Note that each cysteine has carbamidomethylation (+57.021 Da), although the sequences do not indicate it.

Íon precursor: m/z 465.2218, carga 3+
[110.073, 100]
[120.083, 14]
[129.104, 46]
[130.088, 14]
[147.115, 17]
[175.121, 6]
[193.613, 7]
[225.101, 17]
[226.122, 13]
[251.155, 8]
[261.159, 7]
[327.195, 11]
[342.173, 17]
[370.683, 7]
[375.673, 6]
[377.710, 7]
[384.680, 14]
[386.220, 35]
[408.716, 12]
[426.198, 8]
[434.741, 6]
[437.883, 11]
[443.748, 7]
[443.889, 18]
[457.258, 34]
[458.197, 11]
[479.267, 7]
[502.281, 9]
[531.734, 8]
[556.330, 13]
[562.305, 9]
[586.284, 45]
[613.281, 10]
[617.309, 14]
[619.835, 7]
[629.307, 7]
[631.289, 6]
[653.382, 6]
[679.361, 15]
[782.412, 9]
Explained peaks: y1 +K (147.115) | y2 +N (261.159) | y4 +FA (479.267) | b2 +HS (225.101) | b6 (631.289) | b7++ +H (384.680) | b8++ +M(ox) (458.197) | b9++ +F (531.734) | y1-H2O (129.104) | y1-NH3 (130.088) | y5-CH4SO (562.305) | b6-H2O (613.281) | b7-H2O++ (375.673) | parent-CH4SO+++ (443.889) | Imm-H (110.073) | Imm-F (120.083)
Candidate: HSAFTSHM(ox)FANK
Certainty: 99%
Modified residues: oxidation on M8; Share of listed intensity explained: 49%; Cleavages seen: 7 of 11; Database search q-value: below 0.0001; From protein: Large ribosomal subunit protein bL35 (rpmI, A0A2R7ZZ79); Species: Carnobacterium divergens; Neutral mass: 1392.644 Da

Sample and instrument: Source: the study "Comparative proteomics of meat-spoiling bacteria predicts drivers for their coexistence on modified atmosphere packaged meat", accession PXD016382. Experimental condition: material: bacterial cells; medium: meat simulation medium; time: exponential growth phase. Digestion enzyme: trypsin. Acquisition details: instrument Q Exactive HF-X, fragmentation HCD.